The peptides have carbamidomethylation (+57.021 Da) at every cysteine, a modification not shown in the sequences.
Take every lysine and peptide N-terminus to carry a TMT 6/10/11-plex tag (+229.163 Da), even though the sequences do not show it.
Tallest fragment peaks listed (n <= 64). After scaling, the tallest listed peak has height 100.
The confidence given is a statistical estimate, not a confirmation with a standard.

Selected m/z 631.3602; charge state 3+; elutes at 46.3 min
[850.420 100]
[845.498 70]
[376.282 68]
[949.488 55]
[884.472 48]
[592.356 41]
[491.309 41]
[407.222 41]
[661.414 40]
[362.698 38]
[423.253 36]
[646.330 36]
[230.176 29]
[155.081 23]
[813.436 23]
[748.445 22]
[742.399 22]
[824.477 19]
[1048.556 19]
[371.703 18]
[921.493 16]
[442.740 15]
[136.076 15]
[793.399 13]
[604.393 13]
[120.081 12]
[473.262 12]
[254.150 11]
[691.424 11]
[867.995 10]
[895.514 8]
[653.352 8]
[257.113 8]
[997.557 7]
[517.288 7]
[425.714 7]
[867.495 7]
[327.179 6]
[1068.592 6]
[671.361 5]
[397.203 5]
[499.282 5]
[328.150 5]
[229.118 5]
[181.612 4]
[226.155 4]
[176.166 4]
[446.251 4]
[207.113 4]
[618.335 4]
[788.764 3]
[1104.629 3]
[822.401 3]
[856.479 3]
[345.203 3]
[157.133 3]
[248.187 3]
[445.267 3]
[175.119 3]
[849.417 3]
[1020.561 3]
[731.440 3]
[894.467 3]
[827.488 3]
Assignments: 376.282: y1, 491.309: y2, 604.393: y3, 661.414: y4, 824.477: y5, 895.514: y6, 473.262: b2, 671.361: b4, 742.399: b5, 813.436: b6, 884.472: b7, 997.557: b8, 1068.592: b9, 653.352: b4-H2O, 445.267: a2, 856.479: a7, 328.150: internal EPT, 136.076: imm(Y)
Sequence: NEPTAAALAYGLDK
Match probability: 99%
Modifications: only the fixed ones
Mass error: +6.9 ppm
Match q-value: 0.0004
From protein: Chaperone protein DnaK (dnaK, P0A6Z0)
Species: Escherichia coli
Precursor neutral mass: 1891.059 Da
Termini: one end was not made by the enzyme

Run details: Sample origin: Escherichia coli. Sample conditions: strain: DH5-alpha; material: cell lysate digest; medium: LB broth. Enzyme: trypsin. Instrument and fragmentation method: Orbitrap Fusion, HCD.